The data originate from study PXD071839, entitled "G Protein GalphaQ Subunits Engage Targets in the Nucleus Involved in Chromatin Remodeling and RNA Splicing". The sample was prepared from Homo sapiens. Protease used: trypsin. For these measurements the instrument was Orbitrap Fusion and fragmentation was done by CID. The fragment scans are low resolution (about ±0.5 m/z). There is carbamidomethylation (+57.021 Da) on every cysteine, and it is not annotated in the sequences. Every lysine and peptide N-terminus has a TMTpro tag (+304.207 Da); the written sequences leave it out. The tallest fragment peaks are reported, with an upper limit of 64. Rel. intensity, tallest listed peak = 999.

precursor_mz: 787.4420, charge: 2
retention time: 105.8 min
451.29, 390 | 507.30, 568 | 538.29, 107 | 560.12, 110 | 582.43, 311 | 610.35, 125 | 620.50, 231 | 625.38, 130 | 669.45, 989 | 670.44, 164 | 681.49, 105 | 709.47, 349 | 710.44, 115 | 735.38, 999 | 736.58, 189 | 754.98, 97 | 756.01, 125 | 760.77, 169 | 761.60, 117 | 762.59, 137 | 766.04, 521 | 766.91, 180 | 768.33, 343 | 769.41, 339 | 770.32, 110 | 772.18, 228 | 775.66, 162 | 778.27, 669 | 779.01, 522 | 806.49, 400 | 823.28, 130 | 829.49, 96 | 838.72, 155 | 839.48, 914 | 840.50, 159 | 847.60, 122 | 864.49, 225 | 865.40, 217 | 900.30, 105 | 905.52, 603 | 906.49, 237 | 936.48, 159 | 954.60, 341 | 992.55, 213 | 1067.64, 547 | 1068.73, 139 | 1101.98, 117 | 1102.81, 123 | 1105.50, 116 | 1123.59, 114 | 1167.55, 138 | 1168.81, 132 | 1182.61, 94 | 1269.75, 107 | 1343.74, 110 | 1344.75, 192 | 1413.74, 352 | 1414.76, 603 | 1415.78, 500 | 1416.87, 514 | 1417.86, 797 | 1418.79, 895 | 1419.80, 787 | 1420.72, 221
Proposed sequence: SDLDAVSMK, very strong
Formula: C55[13C]14H118N12[15N]4O22S
Explained intensity: 45%
Cleavages seen: 8 of 8
Protein match: Microtubule-actin cross-linking factor 1, isoforms 1/2/3/4/5 (MACF1, Q9UPN3)
Protein positions: 1106-1114
Annotation: 451.29 -> y1; 507.30 -> b2; 582.43 -> y2; 620.50 -> b3; 669.45 -> y3; 670.44 -> y3 M+1; 735.38 -> b4; 736.58 -> b4 M+1; 768.33 -> y4; 778.27 -> precursor-H2O^2; 806.49 -> b5; 839.48 -> y5; 840.50 -> y5 M+1; 905.52 -> b6; 906.49 -> b6 M+1; 954.60 -> y6; 992.55 -> b7; 1067.64 -> y7; 1068.73 -> y7 M+1; 1105.50 -> b8-H2O; 1123.59 -> b8; 1182.61 -> y8